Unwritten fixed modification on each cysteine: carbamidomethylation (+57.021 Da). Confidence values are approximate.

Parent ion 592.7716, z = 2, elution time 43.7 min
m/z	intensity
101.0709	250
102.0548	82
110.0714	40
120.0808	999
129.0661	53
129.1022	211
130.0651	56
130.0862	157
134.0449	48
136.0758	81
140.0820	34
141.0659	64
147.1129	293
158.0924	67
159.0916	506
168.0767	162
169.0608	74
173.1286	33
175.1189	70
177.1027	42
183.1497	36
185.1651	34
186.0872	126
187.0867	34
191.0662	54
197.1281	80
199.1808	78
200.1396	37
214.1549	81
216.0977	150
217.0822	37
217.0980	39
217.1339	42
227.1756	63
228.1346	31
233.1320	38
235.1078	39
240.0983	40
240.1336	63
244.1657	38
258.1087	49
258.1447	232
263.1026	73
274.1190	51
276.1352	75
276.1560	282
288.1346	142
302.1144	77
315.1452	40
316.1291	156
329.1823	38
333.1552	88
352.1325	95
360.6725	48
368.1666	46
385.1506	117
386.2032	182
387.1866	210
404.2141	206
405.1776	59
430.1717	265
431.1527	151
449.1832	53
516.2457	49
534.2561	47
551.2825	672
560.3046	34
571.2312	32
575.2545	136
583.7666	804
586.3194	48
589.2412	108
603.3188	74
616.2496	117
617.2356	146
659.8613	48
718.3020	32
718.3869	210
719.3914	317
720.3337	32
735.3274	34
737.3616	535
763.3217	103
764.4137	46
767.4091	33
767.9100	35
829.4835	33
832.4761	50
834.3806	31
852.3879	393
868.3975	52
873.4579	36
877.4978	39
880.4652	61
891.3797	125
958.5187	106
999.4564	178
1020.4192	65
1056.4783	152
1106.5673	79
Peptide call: QGFDWFQEK
Conf.: secure, 99%
Calculated mass: 1183.5298 Da
Precursor error: -1.0 ppm
Cleavages seen: 8 of 8
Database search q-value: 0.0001
Source protein: Aminopeptidase N (pepN, A0AB37XBI8)
Position in protein: 235-243
Precursor neutral mass: 1183.529 Da
Peak identities: 147.1129 -> y1; 276.1560 -> y2; 404.2141 -> y3; 551.2825 -> y4; 737.3616 -> y5; 852.3879 -> y6; 999.4564 -> y7; 1056.4783 -> y8; 186.0872 -> b2; 333.1552 -> b3; 129.1022 -> y1-H2O; 130.0862 -> y1-NH3; 258.1447 -> y2-H2O; 386.2032 -> y3-H2O; 387.1866 -> y3-NH3; 534.2561 -> y4-NH3; 720.3337 -> y5-NH3; 360.6725 -> y5-NH3++; 834.3806 -> y6-H2O; 168.0767 -> b2-H2O; 169.0608 -> b2-NH3; 315.1452 -> b3-H2O; 316.1291 -> b3-NH3; 430.1717 -> b4-H2O; 431.1527 -> b4-NH3; 616.2496 -> b5-H2O; 617.2356 -> b5-NH3; 763.3217 -> b6-H2O; 891.3797 -> b7-H2O; 1020.4192 -> b8-H2O; 101.0709 -> a1; 158.0924 -> a2; 583.7666 -> p-H2O++; 235.1078 -> internal FD-CO; 240.0983 -> internal QE-H2O; 258.1087 -> internal QE; 263.1026 -> internal FD; 274.1190 -> internal DW-CO; 276.1352 -> internal FQ; 302.1144 -> internal DW; 405.1776 -> internal FQE; 449.1832 -> internal FDW; 102.0548 -> imm(E); 120.0808 -> imm(F); 159.0916 -> imm(W)

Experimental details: Cleaved with trypsin. Acquisition details: instrument Orbitrap Exploris 480, fragmentation HCD.